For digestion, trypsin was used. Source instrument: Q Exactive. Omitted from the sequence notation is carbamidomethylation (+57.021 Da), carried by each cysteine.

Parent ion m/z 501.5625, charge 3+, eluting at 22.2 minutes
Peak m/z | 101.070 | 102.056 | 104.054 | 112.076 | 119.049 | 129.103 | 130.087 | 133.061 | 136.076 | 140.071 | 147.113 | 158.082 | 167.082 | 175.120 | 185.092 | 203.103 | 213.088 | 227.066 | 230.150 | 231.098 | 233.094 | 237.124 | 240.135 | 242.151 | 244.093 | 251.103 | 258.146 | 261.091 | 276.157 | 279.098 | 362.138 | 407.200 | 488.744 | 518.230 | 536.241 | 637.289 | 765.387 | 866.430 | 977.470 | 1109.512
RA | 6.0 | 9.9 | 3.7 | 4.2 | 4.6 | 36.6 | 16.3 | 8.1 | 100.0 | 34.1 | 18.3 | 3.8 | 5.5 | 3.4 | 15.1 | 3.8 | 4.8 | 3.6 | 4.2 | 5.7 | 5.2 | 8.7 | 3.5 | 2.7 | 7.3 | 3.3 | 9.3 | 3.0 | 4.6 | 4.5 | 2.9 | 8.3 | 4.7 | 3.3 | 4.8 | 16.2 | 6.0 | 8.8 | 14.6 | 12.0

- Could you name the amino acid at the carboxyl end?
  Residue: lysine (K).

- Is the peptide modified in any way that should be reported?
  None to report.

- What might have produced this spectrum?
    ETYDQTKTEMEK (almost certain, 99%)

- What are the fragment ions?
  136.076 = Imm-Y; 129.103 = y1-H2O; 147.113 = y1; 130.087 = y1-NH3; 637.289 = y5; 977.470 = y8-NH3; 1109.512 = y9; 102.056 = a1; 258.146 = y2-H2O; 866.430 = y7; 407.200 = y3; 244.093 = int(DQ); 765.387 = y6; 101.070 = Imm-Q; 231.098 = b2; 213.088 = b2-H2O; 536.241 = y4; 488.744 = y8-H2O++; 276.157 = y2; 279.098 = int(YD); 230.150 = int(TK); 203.103 = a2; 104.054 = Imm-M; 251.103 = int(YD-CO); 518.230 = y4-H2O; 261.091 = int(EM); 362.138 = int(TEM)

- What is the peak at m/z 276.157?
  m/z 276.157: y2, the last 2 residues (EK), charge 1+.

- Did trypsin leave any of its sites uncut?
  1: after K7.

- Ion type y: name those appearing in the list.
  y1, y2, y3, y4, y5, y6, y7 and y9.

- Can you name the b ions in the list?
  b2.